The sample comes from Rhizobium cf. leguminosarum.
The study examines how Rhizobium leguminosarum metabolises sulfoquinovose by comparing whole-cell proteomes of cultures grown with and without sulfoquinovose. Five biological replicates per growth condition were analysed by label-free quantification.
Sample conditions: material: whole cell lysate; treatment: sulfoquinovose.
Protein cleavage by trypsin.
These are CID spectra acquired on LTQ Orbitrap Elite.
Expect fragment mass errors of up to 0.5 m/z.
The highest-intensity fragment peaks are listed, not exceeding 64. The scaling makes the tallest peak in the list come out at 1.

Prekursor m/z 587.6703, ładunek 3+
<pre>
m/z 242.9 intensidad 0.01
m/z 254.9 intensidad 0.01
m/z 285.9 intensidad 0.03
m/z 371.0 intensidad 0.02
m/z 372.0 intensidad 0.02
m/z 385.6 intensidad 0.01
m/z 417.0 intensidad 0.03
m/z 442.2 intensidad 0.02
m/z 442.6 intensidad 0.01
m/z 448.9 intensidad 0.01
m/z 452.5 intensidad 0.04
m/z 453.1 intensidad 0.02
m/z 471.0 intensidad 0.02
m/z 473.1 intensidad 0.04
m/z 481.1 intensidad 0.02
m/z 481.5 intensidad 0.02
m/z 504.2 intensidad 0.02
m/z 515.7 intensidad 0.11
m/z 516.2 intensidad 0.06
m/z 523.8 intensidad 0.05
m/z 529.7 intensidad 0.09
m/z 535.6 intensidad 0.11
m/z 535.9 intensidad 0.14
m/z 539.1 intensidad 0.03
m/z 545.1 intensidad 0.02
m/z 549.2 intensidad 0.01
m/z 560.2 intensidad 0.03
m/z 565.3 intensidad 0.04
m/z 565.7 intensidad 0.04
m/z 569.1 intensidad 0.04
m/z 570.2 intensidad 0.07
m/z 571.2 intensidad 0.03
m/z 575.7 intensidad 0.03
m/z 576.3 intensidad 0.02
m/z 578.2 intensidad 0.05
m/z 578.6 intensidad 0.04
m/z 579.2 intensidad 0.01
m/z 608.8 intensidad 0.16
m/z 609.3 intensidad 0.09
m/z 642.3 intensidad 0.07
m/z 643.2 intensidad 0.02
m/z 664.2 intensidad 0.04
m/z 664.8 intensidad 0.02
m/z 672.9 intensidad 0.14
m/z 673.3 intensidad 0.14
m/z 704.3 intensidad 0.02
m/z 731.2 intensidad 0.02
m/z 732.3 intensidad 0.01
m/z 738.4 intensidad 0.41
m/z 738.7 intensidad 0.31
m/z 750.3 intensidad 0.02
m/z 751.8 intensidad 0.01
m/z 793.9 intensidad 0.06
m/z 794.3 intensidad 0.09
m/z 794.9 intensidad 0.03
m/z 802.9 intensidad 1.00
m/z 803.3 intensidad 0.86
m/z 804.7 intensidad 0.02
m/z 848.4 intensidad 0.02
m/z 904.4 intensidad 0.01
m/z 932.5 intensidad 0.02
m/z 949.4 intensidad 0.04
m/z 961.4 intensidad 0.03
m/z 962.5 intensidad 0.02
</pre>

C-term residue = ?
K, lysine.

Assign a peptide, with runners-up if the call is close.
GVEMQSVFLKPLAITK, probability 0.99

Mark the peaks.
y_6+ at 642.3 | y_9++ at 515.7 | y_10++ at 565.3 | y_12++ at 672.9 | y_13++ at 738.4 | y_14++ at 802.9 | y_14+++ at 535.9 | b_11++ or y_11++ at 608.8 | y_14-H2O++ or y_14-NH3++ at 794.3 | y_6+ isotope at 643.2

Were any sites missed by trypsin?
Zero missed sites.

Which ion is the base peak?
The signal at m/z 802.9 corresponds to y_14++, namely the last 14 residues (EMQSVFLKPLAITK), charge 2+.

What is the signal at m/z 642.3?
The annotation at m/z 642.3 is y_6+, which stands for the last 6 residues (PLAITK), charge 1+.